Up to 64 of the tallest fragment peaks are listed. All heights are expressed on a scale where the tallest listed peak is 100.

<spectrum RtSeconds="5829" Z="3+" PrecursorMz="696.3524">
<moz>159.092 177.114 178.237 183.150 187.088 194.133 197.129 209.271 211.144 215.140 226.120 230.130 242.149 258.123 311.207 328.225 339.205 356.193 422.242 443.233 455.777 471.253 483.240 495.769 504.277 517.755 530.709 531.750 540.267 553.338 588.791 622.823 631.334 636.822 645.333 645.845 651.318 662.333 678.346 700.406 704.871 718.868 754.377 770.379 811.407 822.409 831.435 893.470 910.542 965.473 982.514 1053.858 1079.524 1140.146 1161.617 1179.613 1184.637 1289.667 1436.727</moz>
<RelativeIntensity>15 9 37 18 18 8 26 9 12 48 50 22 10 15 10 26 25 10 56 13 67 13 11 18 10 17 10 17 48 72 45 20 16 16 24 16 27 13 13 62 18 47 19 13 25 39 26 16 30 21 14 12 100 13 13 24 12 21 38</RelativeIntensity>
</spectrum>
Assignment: AWGRPWGPGNPIFPQLT[Phospho]L, probability 99%
Mods: phosphorylation on T17
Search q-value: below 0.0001
Protein match: Probable G-protein coupled receptor 162 (Gpr162, Q3UN16)
Location: 571-588
Protein's organism: Mus musculus
Observed mass: 2086.035 Da
Order not shown by the fragments: A1-W2, G3-R4, P5-W6, P8-G9, P14-Q15, L16-L18
Fragment matches: 651.318 [y5], 258.123 [b2], 471.253 [b4], 754.377 [b6], 811.407 [b7], 965.473 [b9], 483.240 [b9 2+], 1079.524 [b10], 540.267 [b10 2+], 588.791 [b11 2+], 1289.667 [b12], 645.333 [b12 2+], 1436.727 [b13], 718.868 [b13 2+], 831.435 [b15 2+], 215.140 [y2-H3PO4], 328.225 [y3-H3PO4], 553.338 [y5-H3PO4], 700.406 [y6-H3PO4], 893.470 [y7-H2O], 910.542 [y8-H3PO4], 531.750 [b10-NH3 2+], 636.822 [b12-NH3 2+], 822.409 [b15-H2O 2+], 230.130 [a2], 183.150 [int(PI-CO)], 211.144 [int(PI)], 226.120 [int(PQ)], 242.149 [int(QL)], 339.205 [int(PQL)], 159.092 [imm W]

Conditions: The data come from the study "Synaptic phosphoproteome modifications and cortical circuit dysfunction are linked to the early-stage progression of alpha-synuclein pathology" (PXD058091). This one is from Mus musculus. The sample: strain: C57; material: sensorimotor cortex homogenate; treatment: alpha-synuclein preformed fibrils; time: 3 months post-injection; extract: phosphopeptide enrichment (PolyMAC). Proteolysis was carried out with trypsin. Instrument used: Orbitrap Fusion Lumos. Fragmentation used: HCD.